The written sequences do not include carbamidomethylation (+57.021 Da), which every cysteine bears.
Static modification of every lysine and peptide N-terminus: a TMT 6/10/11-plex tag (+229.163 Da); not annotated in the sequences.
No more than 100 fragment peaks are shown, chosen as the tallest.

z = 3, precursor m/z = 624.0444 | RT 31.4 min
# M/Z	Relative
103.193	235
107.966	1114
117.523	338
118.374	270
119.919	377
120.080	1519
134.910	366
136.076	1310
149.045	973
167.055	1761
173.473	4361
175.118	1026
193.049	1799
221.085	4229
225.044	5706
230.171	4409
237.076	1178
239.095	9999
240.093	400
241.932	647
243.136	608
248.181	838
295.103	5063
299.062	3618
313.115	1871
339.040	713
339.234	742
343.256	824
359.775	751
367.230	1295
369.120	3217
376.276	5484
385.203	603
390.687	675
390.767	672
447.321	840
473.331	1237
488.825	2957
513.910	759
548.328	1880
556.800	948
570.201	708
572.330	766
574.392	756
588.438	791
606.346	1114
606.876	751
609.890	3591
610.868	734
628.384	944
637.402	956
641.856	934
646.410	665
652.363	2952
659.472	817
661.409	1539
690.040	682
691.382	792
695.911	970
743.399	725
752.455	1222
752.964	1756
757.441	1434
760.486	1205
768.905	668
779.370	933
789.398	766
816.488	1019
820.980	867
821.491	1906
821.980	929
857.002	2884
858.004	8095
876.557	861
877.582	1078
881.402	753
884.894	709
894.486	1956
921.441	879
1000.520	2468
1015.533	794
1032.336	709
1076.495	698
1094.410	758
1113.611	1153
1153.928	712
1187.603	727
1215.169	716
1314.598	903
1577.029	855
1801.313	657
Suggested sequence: no confident match
Neutral mass: 1869.111 Da

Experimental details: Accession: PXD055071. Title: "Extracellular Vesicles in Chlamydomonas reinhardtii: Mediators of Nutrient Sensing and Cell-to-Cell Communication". The material is from Chlamydomonas reinhardtii. Digestion of the proteins employed trypsin. Which instrument and fragmentation? Orbitrap Fusion and HCD.